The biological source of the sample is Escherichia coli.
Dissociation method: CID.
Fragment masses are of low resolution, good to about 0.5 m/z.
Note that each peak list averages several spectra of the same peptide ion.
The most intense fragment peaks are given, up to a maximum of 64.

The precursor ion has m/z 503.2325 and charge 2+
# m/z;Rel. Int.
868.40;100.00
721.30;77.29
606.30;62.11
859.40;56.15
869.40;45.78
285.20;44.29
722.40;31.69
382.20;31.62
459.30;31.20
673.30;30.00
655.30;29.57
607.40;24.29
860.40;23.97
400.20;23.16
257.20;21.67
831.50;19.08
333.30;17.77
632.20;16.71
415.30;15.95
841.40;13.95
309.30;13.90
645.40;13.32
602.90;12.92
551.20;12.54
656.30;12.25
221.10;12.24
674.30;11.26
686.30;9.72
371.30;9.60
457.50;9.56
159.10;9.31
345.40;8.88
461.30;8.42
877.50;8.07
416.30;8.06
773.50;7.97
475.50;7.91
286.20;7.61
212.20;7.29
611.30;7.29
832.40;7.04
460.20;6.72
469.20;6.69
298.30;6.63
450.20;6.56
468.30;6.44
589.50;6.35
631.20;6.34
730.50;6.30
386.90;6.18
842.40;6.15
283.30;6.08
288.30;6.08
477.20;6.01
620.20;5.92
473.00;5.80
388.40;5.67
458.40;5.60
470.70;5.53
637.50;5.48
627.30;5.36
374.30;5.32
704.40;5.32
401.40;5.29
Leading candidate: HFDSWWK
P(correct): 99%
Close rivals: none
Modified residues: none | Calculated mass: 1004.4505 Da | Share of listed intensity explained: 65% | Bond coverage: 5 of 6 | Protein match: ATP-dependent RNA helicase HrpA (hrpA, P43329) | Residues: 812-818 | Taxon: Escherichia coli
Identified fragments: 868.40 is y6, 721.30 is y5, 606.30 is y4, 859.40 is b6, 869.40 is y6 M+1, 285.20 is b2, 722.40 is y5 M+1, 382.20 is b3-H2O, 673.30 is b5, 655.30 is b5-H2O, 607.40 is y4 M+1, 860.40 is b6 M+1, 400.20 is b3, 257.20 is a2, 333.30 is y2, 841.40 is b6-H2O, 656.30 is b5-H2O M+1, 674.30 is b5 M+1, 159.10 is imm(W), 469.20 is b4-H2O, 842.40 is b6-H2O M+1, 704.40 is y5-NH3, 401.40 is b3 M+1